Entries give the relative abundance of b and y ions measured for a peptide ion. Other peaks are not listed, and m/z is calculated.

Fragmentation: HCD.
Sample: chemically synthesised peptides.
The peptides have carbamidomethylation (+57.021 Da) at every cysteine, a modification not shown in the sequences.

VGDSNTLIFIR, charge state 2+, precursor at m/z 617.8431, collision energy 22
157.097 [120] [b2]
175.119 [250] [y1]
272.124 [170] [b3]
288.203 [160] [y2]
359.156 [130] [b4]
435.271 [999] [y3]
473.199 [180] [b5]
548.355 [869] [y4]
661.440 [549] [y5]
687.331 [210] [b7]
762.487 [480] [y6]
800.415 [200] [b8]
876.530 [280] [y7]
963.562 [250] [y8]
1078.589 [250] [y9]
1135.611 [290] [y10]

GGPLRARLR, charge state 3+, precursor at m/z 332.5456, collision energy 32
115.050 [300] [b2]
175.119 [999] [y1]
212.103 [100] [b3]
258.174 [200] [y4²⁺]
288.203 [233] [y2]
354.717 [266] [b7²⁺]
392.767 [100] [y6²⁺]
441.293 [133] [y7²⁺]
481.288 [67] [b5]
515.341 [67] [y4]

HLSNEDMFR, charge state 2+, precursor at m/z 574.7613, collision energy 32
175.119 [110] [y1]
251.150 [799] [b2]
322.187 [20] [y2]
338.182 [30] [b3]
453.228 [230] [y3]
568.255 [70] [y4]
581.268 [10] [b5]
696.295 [50] [b6]
697.297 [40] [y5]
811.340 [90] [y6]
827.335 [20] [b7]
898.372 [999] [y7]
1011.456 [400] [y8]

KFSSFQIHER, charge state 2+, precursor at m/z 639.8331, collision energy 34
175.119 [379] [y1]
276.171 [172] [b2]
304.162 [138] [y2]
415.219 [17] [y6²⁺]
441.220 [258] [y3]
458.735 [34] [y7²⁺]
502.251 [69] [y8²⁺]
554.305 [172] [y4]
575.786 [52] [y9²⁺]
682.363 [207] [y5]
829.432 [224] [y6]
916.464 [276] [y7]
1003.496 [999] [y8]
1104.547 [17] [b9]
1150.564 [637] [y9]

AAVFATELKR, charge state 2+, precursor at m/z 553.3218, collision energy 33
143.081 [270] [b2]
175.119 [180] [y1]
242.150 [470] [b3]
303.214 [50] [y2]
323.698 [60] [y5²⁺]
359.216 [100] [y6²⁺]
389.218 [70] [b4]
416.298 [110] [y3]
432.751 [490] [y7²⁺]
460.255 [20] [b5]
482.285 [300] [y8²⁺]
517.803 [90] [y9²⁺]
545.341 [140] [y4]
646.388 [529] [y5]
717.425 [879] [y6]
864.494 [999] [y7]
963.562 [170] [y8]
1034.599 [10] [y9]

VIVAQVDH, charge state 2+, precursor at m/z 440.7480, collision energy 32
156.077 [709] [y1]
213.160 [789] [b2]
271.104 [839] [y2]
312.228 [50] [b3]
334.672 [10] [y6²⁺]
370.172 [450] [y3]
383.265 [20] [b4]
498.231 [150] [y4]
569.268 [699] [y5]
668.336 [999] [y6]
781.420 [100] [y7]

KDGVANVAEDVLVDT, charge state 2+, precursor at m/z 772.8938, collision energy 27
120.066 [60] [y1]
235.092 [370] [y2]
334.161 [110] [y3]
400.219 [60] [b4]
447.245 [90] [y4]
471.256 [80] [b5]
500.241 [430] [b10²⁺]
549.775 [599] [b11²⁺]
585.299 [60] [b6]
606.317 [340] [b12²⁺]
655.851 [110] [b13²⁺]
684.367 [270] [b7]
713.365 [40] [b14²⁺]
755.405 [110] [b8]
884.447 [130] [b9]
999.474 [440] [b10]
1098.543 [959] [b11]
1211.627 [999] [b12]
1310.695 [360] [b13]

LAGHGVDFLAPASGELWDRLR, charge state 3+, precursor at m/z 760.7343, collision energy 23
175.119 [61] [y1]
185.128 [31] [b2]
222.656 [415] [y3²⁺]
242.150 [31] [b3]
379.209 [353] [b4]
429.751 [61] [y6²⁺]
436.230 [138] [b5]
444.304 [31] [y3]
491.261 [15] [b10²⁺]
535.299 [215] [b6]
647.333 [15] [b14²⁺]
650.326 [230] [b7]
685.862 [138] [y12²⁺]
742.404 [169] [y13²⁺]
745.410 [15] [y5]
797.394 [46] [b8]
815.939 [338] [y14²⁺]
873.452 [507] [y15²⁺]
910.478 [31] [b9]
922.986 [200] [y16²⁺]
951.497 [999] [y17²⁺]
981.515 [61] [b10]
1020.026 [46] [y18²⁺]
1048.537 [108] [y19²⁺]
1053.542 [15] [b20²⁺]
1836.891 [61] [b18]